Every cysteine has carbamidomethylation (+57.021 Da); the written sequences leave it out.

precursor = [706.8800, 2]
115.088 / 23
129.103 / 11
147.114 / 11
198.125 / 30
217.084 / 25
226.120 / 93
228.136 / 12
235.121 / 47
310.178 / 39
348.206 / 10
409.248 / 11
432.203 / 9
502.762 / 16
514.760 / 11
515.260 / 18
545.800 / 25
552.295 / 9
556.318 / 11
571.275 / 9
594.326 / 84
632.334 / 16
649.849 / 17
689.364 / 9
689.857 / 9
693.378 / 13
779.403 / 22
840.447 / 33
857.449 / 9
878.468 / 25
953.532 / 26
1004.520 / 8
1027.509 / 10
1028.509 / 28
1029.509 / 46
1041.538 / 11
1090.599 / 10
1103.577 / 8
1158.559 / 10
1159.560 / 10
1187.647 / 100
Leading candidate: PQPHIFHFVYK
Posterior probability: 99%
Could also be: -
Modified residues: none
Elemental formula: C71H97N17O14
Calculated mass: 1411.7401 Da
Bond coverage: 9 of 10
Taxon: Homo sapiens
Neutral mass: 1411.745 Da
Annotation: 129.103 (y_1-H2O), 147.114 (y_1), 198.125 (a_2), 226.120 (b_2), 235.121 (internal-PH), 310.178 (y_2), 348.206 (internal-PHI), 409.248 (y_3), 502.762 (b_8++), 545.800 (y_8++), 552.295 (b_9++), 556.318 (y_4), 594.326 (y_9++), 632.334 (internal-PHIFH), 649.849 (y_10-NH3++), 693.378 (y_5), 779.403 (internal-PHIFHF), 840.447 (y_6), 857.449 (b_7), 953.532 (y_7), 1004.520 (b_8), 1090.599 (y_8), 1187.647 (y_9)

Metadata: Species sampled: Homo sapiens. Digest: trypsin. Fragmented using HCD.